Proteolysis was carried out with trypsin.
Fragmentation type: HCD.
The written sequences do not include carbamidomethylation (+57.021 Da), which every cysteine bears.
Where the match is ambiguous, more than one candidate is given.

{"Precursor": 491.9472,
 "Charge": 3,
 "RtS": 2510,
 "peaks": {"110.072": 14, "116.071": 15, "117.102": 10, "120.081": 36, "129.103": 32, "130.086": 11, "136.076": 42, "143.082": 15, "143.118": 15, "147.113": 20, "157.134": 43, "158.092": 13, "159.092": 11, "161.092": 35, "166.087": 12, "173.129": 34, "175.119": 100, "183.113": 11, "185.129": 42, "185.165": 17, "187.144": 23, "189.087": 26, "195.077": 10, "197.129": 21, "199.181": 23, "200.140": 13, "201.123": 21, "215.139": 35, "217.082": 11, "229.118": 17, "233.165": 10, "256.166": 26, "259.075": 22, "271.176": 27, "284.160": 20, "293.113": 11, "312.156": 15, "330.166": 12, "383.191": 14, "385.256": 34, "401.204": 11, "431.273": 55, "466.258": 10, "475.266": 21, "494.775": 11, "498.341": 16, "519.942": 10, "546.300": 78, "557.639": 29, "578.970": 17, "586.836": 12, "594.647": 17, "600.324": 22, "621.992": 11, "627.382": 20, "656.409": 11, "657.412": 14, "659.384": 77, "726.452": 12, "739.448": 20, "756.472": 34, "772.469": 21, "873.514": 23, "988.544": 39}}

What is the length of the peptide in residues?
13 amino acid residues.

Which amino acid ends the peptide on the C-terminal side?
Arginine [R].

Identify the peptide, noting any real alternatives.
{"TSIAIDTIIN(deam)QKR": "very high"}

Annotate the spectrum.
175.119 y1; 431.273 y3; 546.300 y4; 659.384 y5; 772.469 y6; 873.514 y7; 988.544 y8; 494.775 y8++; 586.836 y10++; 189.087 b2; 158.092 y1-NH3; 284.160 b3-H2O; 161.092 a2; 312.156 IDT-H2O internal; 330.166 IDT internal; 401.204 AIDT internal

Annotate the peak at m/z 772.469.
The identity of the m/z 772.469 peak is y6: the last 6 residues (IINQKR), charge 1+.

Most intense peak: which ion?
That's y1 at m/z 175.119, in other words the last residue (R), charge 1+.

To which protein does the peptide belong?
ATP synthase F(1) complex subunit alpha, mitochondrial (ATP5F1A, P25705, Homo sapiens), residues 219 to 231.

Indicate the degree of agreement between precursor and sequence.
Calculated m/z 491.9472 implies an error of -0.1 ppm.